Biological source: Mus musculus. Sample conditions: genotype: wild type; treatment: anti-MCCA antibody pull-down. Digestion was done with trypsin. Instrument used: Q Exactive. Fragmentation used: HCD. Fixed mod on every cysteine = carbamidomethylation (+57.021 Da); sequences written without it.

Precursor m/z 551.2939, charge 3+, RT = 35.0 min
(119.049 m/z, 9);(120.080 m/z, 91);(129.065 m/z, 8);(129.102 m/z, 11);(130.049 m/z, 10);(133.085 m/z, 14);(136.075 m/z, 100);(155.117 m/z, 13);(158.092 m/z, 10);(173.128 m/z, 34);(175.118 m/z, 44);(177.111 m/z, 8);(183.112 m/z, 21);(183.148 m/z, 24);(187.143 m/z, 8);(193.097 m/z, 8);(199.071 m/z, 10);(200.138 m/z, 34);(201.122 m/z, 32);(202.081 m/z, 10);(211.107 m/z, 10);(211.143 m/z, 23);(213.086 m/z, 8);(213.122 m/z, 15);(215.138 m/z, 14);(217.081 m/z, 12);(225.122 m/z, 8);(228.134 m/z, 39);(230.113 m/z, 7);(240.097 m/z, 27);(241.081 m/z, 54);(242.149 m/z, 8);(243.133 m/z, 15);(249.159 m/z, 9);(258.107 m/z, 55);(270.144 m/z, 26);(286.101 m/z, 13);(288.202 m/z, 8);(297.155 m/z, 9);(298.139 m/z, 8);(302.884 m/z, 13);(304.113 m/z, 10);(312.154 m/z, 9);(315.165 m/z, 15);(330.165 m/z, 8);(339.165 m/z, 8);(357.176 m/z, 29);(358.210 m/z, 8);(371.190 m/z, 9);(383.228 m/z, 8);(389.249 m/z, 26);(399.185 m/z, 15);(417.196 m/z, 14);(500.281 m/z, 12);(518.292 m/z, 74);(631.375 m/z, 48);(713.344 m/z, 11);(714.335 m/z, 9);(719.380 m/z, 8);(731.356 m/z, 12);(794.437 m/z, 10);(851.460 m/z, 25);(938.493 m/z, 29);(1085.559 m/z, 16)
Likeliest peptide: NLEPLFSGYIETLR
Confidence: 99%
Modified residues: none | Peptide ends: one end was not made by the enzyme | Residues whose order the peaks leave open: N1-L2, P4-L5
Explained peaks:
120.080  Imm-F
136.075  Imm-Y
158.092  y(1)-NH3
175.118  y(1)
183.148  internal PL-CO
187.143  internal TL-CO
200.138  a(2)
211.107  b(2)-NH3
211.143  internal PL
215.138  internal TL
225.122  internal LE-H2O
228.134  b(2)
243.133  internal LE
288.202  y(2)
339.165  b(3)-H2O
357.176  b(3)
358.210  internal PLF
389.249  y(3)
500.281  y(4)-H2O
518.292  y(4)
631.375  y(5)
794.437  y(6)
851.460  y(7)
938.493  y(8)
1085.559  y(9)